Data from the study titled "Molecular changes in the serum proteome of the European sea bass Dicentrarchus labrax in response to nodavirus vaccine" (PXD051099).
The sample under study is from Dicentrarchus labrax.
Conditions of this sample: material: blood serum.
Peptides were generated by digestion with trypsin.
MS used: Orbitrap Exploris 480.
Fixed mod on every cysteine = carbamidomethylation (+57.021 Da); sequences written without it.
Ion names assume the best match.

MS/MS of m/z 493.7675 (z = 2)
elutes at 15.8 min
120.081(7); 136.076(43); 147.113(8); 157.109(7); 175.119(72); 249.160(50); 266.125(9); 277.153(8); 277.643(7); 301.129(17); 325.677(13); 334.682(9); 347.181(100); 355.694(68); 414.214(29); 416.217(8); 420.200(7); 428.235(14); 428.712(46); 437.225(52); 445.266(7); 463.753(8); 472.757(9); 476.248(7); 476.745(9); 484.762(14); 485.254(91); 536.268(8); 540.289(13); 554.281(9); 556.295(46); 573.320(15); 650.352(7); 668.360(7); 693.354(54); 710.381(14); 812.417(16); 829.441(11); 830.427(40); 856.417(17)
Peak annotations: 175.119 -> y1+ +R, 445.266 -> y3+ +NR, 573.320 -> y4+ +Q, 710.381 -> y5+ +H, 355.694 -> y5++, 437.225 -> y6++ +Y, 277.153 -> b2+ +IY, 414.214 -> b3+ +H, 812.417 -> b6+ +QNR, 157.109 -> y1-H2O+, 428.235 -> y3-NH3+, 556.295 -> y4-NH3+, 693.354 -> y5-NH3+, 347.181 -> y5-NH3++, 856.417 -> y6-NH3+, 428.712 -> y6-NH3++, 249.160 -> a2+, 484.762 -> prec-H2O++, 485.254 -> prec-NH3++, 266.125 -> internal HQ, 301.129 -> internal YH, 536.268 -> internal HQNR, 136.076 -> Imm-Y
Suggested sequence: IYHQNRR
ID confidence: 98%
Chemical formula: C42H67N17O11
Intensity explained: 82%
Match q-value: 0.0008
Protein's organism: Dicentrarchus labrax
Observed mass: 985.520 Da
Termini: one end was not made by the enzyme